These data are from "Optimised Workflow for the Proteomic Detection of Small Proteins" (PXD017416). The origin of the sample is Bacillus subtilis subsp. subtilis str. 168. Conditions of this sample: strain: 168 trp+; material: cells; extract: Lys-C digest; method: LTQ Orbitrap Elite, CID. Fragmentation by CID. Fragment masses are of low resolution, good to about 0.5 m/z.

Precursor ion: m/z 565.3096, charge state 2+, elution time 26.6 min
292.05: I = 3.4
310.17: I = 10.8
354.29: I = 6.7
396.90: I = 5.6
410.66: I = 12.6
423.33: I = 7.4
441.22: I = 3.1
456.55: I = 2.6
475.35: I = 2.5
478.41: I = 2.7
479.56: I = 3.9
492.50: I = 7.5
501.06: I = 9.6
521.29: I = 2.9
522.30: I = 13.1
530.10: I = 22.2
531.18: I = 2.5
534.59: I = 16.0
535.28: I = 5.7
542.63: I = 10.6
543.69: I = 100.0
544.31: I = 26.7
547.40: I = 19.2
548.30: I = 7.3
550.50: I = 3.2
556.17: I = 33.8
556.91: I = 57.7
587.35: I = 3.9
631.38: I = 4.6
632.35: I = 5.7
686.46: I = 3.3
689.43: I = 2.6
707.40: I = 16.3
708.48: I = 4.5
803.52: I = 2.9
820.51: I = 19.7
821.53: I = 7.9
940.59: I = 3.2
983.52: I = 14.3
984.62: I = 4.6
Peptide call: [+43.0058]-GAIRHEIYK
Match confidence: 75%
Other possibilities: another sequence or form (prob. 25%)
Observed mass: 1128.605 Da
Fragment ions:
y2+: 310.17
b4+: 441.22
y4-NH3+: 535.28
p-H2O++: 556.17
b6+: 707.40
b6+ iso1: 708.48
b7-NH3+: 803.52
b7+: 820.51
b7+ iso1: 821.53
y7-H2O+: 940.59
b8+: 983.52
b8+ iso1: 984.62